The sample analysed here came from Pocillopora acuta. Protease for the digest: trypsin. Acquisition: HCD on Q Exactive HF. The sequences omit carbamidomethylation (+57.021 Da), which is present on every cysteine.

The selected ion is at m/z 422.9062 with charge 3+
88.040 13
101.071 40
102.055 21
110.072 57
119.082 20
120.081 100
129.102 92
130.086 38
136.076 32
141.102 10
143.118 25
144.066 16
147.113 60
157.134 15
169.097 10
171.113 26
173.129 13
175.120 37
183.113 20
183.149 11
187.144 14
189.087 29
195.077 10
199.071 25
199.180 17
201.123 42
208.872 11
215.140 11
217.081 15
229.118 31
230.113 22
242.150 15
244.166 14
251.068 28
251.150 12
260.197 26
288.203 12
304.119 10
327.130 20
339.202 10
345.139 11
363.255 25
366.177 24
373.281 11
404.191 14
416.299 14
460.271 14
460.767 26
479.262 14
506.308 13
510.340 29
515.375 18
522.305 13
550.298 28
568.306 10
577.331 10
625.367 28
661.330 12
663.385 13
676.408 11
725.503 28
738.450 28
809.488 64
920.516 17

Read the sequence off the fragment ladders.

With m/z 422.9062 and charge 3+, the precursor has a neutral mass of 1265.697 Da.

The y ladder begins at 19.018 (water plus a proton) and is read from the C-terminus:
y1 147.113: +128.095 = K
y2 260.197: +113.084 = L/I
y3 373.281: +113.084 = L/I
y4 510.340: +137.059 = H
y5 625.367: +115.027 = D
y6 738.450: +113.083 = L/I
y7 809.488: +71.038 = A
Between the last y ion and the whole peptide (MH+): 457.22 = a stretch of undetermined residues

The steps fix <gap 457.22>ALDHLLK, where a mass stands for residues that they leave open. Leu and Ile weigh the same, so both are written L.

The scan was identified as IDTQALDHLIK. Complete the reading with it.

- IDTQ: calculated 457.217, observed 457.22
Total: 1265.698 Da calculated, 1265.697 Da from the precursor.

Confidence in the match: near certain
Explained peaks: D immonium = 88.04; Q immonium = 101.07; H immonium = 110.07; y1-H2O = 129.10; y1-NH3 = 130.09; y1 = 147.11; y3++ = 187.14; a2 = 201.12; b2 = 229.12; y2 = 260.20; int DTQ-H2O = 327.13; int DTQ = 345.14; int LDH = 366.18; y3 = 373.28; y8-H2O++ = 460.27; y8-NH3++ = 460.77; int LDHL = 479.26; y4 = 510.34; y10-H2O++ = 568.31; y5 = 625.37; y6 = 738.45; y7 = 809.49; y8-NH3 = 920.52